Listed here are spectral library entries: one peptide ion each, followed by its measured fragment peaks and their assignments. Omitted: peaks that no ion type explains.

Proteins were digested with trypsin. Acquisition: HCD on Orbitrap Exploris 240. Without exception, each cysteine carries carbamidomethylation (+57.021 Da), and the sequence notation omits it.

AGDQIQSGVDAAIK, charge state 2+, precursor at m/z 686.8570
244.093,1000 b3
888.480,910 y9
760.421,909 y8
871.454,774 y9-NH3
372.150,696 b4
244.129,660 int. SGV
1001.564,478 y10
673.389,431 y7
457.241,386 a5
301.114,292 int. GDQ
147.113,268 y1
402.272,258 y4
260.196,251 y2
870.477,244 y9-H2O
485.232,225 b5
331.234,195 y3
517.300,191 y5
556.312,135 y11-H2O++
242.150,133 int. QI
258.108,129 int. DAA
414.198,122 int. GDQI
214.156,106 int. QI-CO
226.082,106 b3-H2O
355.124,104 b4-NH3
343.162,93 int. GVDA
614.312,82 y12-NH3++
173.056,81 int. GD
Assignment confidence: 0.99